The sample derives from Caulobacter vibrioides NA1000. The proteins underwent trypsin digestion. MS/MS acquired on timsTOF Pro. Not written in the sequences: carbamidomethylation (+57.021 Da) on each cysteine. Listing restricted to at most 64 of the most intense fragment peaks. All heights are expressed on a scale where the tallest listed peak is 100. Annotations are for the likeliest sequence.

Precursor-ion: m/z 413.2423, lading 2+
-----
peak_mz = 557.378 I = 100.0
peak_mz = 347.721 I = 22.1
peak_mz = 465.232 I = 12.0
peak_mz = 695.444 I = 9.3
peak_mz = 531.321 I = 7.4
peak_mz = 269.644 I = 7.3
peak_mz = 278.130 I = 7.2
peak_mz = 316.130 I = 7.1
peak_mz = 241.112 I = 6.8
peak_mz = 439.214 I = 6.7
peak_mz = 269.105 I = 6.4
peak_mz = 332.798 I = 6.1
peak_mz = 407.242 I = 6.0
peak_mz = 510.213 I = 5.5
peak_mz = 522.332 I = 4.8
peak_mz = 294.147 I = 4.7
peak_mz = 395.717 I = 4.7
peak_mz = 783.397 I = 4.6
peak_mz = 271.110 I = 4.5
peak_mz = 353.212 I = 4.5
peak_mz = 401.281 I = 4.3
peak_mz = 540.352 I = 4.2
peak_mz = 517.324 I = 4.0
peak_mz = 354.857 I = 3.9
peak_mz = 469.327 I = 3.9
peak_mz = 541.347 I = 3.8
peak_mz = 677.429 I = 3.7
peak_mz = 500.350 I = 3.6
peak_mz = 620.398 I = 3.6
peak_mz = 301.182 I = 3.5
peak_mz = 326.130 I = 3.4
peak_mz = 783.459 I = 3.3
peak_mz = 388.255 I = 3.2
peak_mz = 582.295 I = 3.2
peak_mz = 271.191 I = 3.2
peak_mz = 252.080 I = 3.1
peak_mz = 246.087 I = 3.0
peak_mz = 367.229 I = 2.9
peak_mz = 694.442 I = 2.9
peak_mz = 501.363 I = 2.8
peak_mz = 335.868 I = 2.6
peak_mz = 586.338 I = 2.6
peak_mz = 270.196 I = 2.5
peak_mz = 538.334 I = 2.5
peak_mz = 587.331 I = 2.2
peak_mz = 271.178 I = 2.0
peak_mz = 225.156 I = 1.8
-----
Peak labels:
y5	557.378
y6^2+	347.721
b5^2+	269.644
a2	241.112
b2	269.105
internal HGVL	407.242
y3	401.281
y5-NH3	540.352
y4	500.350
b3	326.130
y6	694.442
y2-NH3	271.178
Best candidate: MHGVLLR
Conf.: high, 99%
Alternatives: none close
Mods: none | Chemical formula: C36H64N12O8S | Matched intensity: 52% | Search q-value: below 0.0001 | Precursor neutral mass: 824.470 Da | Stretches of unproven order: L6-R7